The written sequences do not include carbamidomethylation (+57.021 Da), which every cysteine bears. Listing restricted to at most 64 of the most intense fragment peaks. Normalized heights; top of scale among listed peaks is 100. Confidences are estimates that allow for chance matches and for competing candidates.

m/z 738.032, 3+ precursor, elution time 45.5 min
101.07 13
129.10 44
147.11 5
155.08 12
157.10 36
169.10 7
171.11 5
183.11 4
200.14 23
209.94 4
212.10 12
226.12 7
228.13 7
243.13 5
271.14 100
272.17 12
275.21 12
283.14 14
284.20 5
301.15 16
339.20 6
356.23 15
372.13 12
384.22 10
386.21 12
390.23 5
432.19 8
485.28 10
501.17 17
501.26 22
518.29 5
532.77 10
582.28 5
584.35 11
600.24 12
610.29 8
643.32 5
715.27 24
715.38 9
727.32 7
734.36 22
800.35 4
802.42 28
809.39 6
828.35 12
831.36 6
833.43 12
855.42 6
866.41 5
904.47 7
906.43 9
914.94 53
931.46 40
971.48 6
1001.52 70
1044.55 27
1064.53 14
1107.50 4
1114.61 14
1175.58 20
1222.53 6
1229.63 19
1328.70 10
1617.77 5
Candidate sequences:
1) GVNLPNCEVDLPAVSEQDKK 99%
Modified residues: only the fixed ones
Molecular formula: C93H154N26O34S
Calculated mass: 2211.0841 Da
Neutral mass: 2211.074 Da
Order taken from the database: G1-V2, C7-E8, S15-E16
Matched peaks: 101.07: Q immonium, 129.10: a2, 147.11: y1, 157.10: b2, 169.10: int. PA, 171.11: int. AV, 200.14: int. NL-CO, 212.10: int. PN, 228.13: int. NL, 271.14: b3, 275.21: y2, 356.23: a4, 372.13: int. PNC, 384.22: b4, 390.23: y3, 501.17: int. PNCE, 501.26: y9 2+, 518.29: y4, 600.24: int. PNCEV, 715.27: int. PNCEVD, 734.36: y6, 809.39: y14 2+, 833.43: y7, 866.41: y15 2+, 904.47: y8, 906.43: y16-NH3 2+, 914.94: y16 2+, 971.48: y17 2+, 1001.52: y9, 1114.61: y10, 1229.63: y11, 1328.70: y12, 1617.77: y14

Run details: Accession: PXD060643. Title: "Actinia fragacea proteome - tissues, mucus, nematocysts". Origin (species): Actinia fragacea. The digestion used trypsin. The instrument was Q Exactive HF, and the fragmentation method was HCD.